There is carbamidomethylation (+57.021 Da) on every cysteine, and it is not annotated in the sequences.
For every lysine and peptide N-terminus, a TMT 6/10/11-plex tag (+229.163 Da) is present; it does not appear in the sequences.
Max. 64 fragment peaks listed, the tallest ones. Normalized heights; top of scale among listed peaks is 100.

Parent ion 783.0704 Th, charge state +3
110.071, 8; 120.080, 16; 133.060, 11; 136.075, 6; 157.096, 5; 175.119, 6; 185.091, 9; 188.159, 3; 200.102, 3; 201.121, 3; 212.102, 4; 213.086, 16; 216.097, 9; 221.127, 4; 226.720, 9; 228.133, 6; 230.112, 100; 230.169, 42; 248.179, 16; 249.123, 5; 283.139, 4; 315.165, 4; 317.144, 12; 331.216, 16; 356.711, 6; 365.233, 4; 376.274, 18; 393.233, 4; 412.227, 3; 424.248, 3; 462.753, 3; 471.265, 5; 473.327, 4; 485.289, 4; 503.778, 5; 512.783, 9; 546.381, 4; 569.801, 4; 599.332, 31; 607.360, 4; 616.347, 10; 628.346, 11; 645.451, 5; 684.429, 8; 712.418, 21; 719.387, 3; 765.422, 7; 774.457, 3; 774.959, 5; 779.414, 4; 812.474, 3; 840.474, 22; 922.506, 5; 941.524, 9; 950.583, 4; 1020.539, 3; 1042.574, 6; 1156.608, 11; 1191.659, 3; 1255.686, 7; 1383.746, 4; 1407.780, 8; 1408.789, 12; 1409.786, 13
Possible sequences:
  TPGNLQTTNVQATFTNLSPN, 99%
Modified residues: only the fixed ones | Formula: C98[13C]4H164N27[15N]O35 | Precursor mass error: -5.3 ppm | Share of listed intensity explained: 64% | Bonds covered: 13 of 19 | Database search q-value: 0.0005 | Neutral mass: 2346.189 Da | Termini: one end was not made by the enzyme
Marked peaks: 120.080 [imm(F)] | 133.060 [y1] | 157.096 [internal SP-CO] | 185.091 [internal SP] | 200.102 [internal QA] | 201.121 [internal LS] | 212.102 [y2-H2O] | 213.086 [y2-NH3] | 216.097 [internal TN] | 221.127 [internal TF-CO] | 228.133 [internal NL] | 230.112 [y2] | 230.169 [whole tag] | 249.123 [internal TF] | 315.165 [internal TNV] | 317.144 [y3] | 331.216 [b1] | 485.289 [b3] | 599.332 [b4] | 684.429 [a5] | 712.418 [b5] | 812.474 [a6] | 840.474 [b6] | 941.524 [b7] | 1042.574 [b8] | 1156.608 [b9] | 1255.686 [b10] | 1383.746 [b11]

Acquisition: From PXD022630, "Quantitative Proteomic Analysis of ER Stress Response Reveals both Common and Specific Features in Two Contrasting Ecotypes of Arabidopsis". The sample comes from Arabidopsis thaliana. Whole 9-day-old seedlings treated 12 h with 5 µg/mL tunicamycin or untreated; urea lysis, TCA precipitation, trypsin digestion, TMT labelling, high-pH reverse-phase fractionation, nanoLC-MS/MS on Q Exactive Plus. Recorded for this sample: material: whole seedlings. Proteolysis was carried out with trypsin. For these spectra the fragmentation method was HCD.